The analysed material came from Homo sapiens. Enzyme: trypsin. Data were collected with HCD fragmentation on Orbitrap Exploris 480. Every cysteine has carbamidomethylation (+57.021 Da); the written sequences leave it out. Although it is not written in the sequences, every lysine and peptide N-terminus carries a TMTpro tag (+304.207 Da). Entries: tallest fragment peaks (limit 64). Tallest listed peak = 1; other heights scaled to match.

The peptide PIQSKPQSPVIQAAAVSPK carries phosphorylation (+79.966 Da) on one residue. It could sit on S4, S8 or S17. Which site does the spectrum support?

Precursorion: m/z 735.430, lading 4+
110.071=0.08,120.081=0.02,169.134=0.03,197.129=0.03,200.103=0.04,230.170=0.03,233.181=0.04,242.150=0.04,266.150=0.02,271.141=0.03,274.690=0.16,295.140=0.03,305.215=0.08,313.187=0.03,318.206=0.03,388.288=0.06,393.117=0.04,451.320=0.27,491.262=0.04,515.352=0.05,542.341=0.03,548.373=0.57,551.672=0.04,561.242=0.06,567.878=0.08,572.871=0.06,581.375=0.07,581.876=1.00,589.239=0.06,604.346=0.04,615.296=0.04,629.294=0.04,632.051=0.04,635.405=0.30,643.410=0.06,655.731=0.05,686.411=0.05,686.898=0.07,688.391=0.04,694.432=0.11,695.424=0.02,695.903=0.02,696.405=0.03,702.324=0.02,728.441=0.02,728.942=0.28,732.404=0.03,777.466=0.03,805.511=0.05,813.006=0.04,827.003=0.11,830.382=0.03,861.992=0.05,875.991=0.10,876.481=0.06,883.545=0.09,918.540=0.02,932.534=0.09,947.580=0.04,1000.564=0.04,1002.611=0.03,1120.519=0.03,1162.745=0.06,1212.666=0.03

Modified at S8: PIQSKPQS(ph)PVIQAAAVSPK. b5(2+) at 581.876, b7(2+) at 694.432 and b5 at 1162.745: consistent with S8, not with S4. Supporting ion data: y5 at 805.511, b10(2+) at 875.991 and b11(2+) at 932.534. Fit: S8, not S17.

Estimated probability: 0.99
Annotation: 581.876 b5(2+) | 548.373 y2 | 635.405 y3 | 728.942 b8-H3PO4(2+) | 451.320 y1 | 274.690 y2(2+) | 827.003 b10-H3PO4(2+) | 694.432 b7(2+) | 875.991 b10(2+) | 883.545 b11-H3PO4(2+) | 932.534 b11(2+) | 305.215 tag ion | 643.410 b3 | 572.871 b5-H2O(2+) | 589.239 int(PQS(ph)PV) | 1162.745 b5 | 515.352 b2 | 805.511 y5 | 242.150 int(IQ) | 947.580 y7 | 200.103 int(QA) | 393.117 int(PQS(ph)) | 271.141 int(QAA) | 777.466 b9-H3PO4(2+) | 313.187 int(IQA) | 318.206 y3(2+) | 169.134 int(PV-CO) | 197.129 int(PV) | 702.324 int(PQS(ph)PVI)